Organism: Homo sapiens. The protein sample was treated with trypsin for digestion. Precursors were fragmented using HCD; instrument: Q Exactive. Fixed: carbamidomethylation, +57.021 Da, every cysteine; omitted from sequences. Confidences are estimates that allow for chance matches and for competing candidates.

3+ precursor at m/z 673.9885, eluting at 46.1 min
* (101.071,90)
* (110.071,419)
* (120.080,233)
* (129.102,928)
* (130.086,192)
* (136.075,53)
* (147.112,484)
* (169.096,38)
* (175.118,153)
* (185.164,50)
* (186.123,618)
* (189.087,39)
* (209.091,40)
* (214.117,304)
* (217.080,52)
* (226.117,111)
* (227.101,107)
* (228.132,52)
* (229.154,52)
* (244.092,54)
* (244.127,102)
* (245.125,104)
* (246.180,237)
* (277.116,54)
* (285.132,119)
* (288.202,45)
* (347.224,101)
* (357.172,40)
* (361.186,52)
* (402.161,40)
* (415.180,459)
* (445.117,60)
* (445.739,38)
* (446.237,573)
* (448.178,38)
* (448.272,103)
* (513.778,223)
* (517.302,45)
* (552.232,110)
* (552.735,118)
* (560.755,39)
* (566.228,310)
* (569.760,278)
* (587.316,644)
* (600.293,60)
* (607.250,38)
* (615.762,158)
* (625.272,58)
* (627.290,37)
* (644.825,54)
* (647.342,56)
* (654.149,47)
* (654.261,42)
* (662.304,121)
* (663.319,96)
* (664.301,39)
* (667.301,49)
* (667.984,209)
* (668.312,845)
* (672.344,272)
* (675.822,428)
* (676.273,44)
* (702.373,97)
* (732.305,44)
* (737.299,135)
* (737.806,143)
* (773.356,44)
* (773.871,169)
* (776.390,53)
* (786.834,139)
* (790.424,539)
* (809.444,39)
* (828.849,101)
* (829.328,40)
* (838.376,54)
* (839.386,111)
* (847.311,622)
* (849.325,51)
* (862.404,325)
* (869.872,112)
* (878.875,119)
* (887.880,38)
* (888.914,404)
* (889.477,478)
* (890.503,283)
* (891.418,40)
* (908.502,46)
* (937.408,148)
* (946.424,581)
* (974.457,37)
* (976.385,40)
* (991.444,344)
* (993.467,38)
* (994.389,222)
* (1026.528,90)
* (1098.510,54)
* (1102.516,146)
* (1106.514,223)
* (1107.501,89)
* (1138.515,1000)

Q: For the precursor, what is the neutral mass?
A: A neutral mass of 2018.944 Da follows from (m/z − 1.00728) × 3.

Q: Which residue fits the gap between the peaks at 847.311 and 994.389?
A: The distance between the peaks is 147.078, which fits the residue mass of phenylalanine (F), 147.068.

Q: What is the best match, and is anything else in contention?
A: KDTEEEDFHVDQVTTVK
Est. probability: 0.99

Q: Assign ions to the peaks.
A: 129.102 (y1-H2O+); 668.312 (p-NH3+++); 587.316 (y10++); 847.311 (b7+); 946.424 (y16++); 790.424 (y7+); 147.112 (y1+); 889.477 (y8+); 110.071 (imm(H)); 888.914 (y15++); 566.228 (b9++); 246.180 (y2+); 120.080 (imm(F)); 513.778 (y9++); 994.389 (b8+); 667.984 (p-H2O+++); 130.086 (y1-NH3+); 773.871 (y13++); 615.762 (b10++); 937.408 (b16++); 737.806 (b12++ M+1); 786.834 (b13++); 737.299 (b12++); 878.875 (b15-H2O++); 285.132 (internal-FH); 226.117 (b2-H2O+); 227.101 (b2-NH3+); 448.272 (y4+); 244.127 (b2+); 347.224 (y3+); 828.849 (b14-NH3++); 101.071 (imm(Q)); 838.376 (y14++); 644.825 (y11++); 244.092 (internal-DQ); 229.154 (y2-NH3+); 228.132 (internal-QV); 217.080 (internal-DT); 732.305 (b6+); 976.385 (b8-H2O+); 829.328 (b7-H2O+); 189.087 (internal-DT-CO); 607.250 (b10-NH3++); 887.880 (b15++)

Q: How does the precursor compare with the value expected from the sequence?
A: The calculated m/z comes out at 673.9884, for an error of +0.2 ppm.

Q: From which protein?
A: Alpha-1-antitrypsin (SERPINA1, P01009), residues 225 to 241.

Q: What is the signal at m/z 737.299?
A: That's b12++ at m/z 737.299, in other words the first 12 residues (KDTEEEDFHVDQ), charge 2+.

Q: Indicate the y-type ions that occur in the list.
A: y1, y2, y3, y4, y7, y8, y9, y10, y11, y13, y14, y15 and y16.